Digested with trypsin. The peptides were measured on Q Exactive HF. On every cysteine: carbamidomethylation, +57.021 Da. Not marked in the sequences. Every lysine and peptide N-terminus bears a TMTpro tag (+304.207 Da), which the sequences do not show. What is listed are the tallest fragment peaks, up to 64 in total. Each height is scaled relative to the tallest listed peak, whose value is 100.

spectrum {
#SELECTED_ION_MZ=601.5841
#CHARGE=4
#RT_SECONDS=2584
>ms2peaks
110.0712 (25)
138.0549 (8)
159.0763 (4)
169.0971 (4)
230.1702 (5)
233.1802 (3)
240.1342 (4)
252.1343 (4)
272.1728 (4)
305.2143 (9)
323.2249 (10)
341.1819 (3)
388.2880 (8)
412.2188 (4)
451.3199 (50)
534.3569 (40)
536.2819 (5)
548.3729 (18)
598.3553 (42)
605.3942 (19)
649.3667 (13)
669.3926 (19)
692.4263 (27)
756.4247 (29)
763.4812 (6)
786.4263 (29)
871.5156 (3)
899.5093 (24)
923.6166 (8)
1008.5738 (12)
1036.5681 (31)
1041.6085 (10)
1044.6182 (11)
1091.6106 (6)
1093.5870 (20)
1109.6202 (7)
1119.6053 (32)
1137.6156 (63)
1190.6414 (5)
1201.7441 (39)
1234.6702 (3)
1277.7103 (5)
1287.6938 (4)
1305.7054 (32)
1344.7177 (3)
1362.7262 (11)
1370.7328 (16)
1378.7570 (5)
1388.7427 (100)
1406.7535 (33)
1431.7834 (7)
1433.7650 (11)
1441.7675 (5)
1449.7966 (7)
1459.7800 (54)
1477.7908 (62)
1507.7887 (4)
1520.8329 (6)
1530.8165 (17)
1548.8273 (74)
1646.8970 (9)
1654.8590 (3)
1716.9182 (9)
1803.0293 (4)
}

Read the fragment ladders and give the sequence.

Given a precursor m/z of 601.5841 and a charge of 4+, the neutral mass equals 2402.307 Da.

y ions in order from the C-terminus, measured from water plus a proton (19.018):
y1 451.3199: +432.3021 = K(+304.21)
y2 598.3553: +147.0354 = M(+15.99)
y3 669.3926: +71.0373 = A
y4 756.4247: +87.0321 = S
Final y -> MH+: 1646.89 = a stretch of undetermined residues

The b series goes from the N-terminus, and its starting value is a proton (1.007):
b2 536.2819: +535.2746 = a gap that fits A + C(+57.02), after taking off the terminal +304.21 (order open)
b3 649.3667: +113.0848 = L/I
b4 786.4263: +137.0596 = H
b5 899.5093: +113.0830 = L/I
b6 1036.5681: +137.0588 = H
b7 1137.6156: +101.0475 = T
b8 1234.6702: +97.0546 = P
b9 1305.7054: +71.0352 = A
b10 1406.7535: +101.0481 = T
b11 1477.7908: +71.0373 = A
b12 1548.8273: +71.0365 = A

Between the cleavages of b 1548.8273 and y 756.4247, by the precursor mass: 99.07 = V

Reading, N- to C-terminus: (535.2746 Da)LHLHTPATAAVSAM(+15.99)K (unresolved stretches are given as masses). Mass does not tell L from I, so L stands for either.

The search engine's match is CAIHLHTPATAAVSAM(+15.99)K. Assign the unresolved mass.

(+304.21)-C(+57.02)A accounts for the 535.2746 gap (calc. 535.275).
Whole peptide: calculated 2402.306 Da, measured 2402.307.

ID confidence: 99%
What each peak is: imm H = 110.0712; int. SA = 159.0763; int. PA = 169.0971; intact tag = 305.2143; int. PATA = 341.1819; int. PATAA = 412.2188; y1 = 451.3199; y2-CH4SO = 534.3569; b2 = 536.2819; y2 = 598.3553; y3-CH4SO = 605.3942; b3 = 649.3667; y3 = 669.3926; y4-CH4SO = 692.4263; y4 = 756.4247; b4 = 786.4263; a5 = 871.5156; b5 = 899.5093; a6 = 1008.5738; b6 = 1036.5681; a7 = 1109.6202; b7-H2O = 1119.6053; b7 = 1137.6156; b8 = 1234.6702; a9 = 1277.7103; b9-H2O = 1287.6938; b9 = 1305.7054; a10 = 1378.7570; b10-H2O = 1388.7427; b10 = 1406.7535; a11 = 1449.7966; b11-H2O = 1459.7800; b11 = 1477.7908; a12 = 1520.8329; b12-H2O = 1530.8165; b12 = 1548.8273; b14-H2O = 1716.9182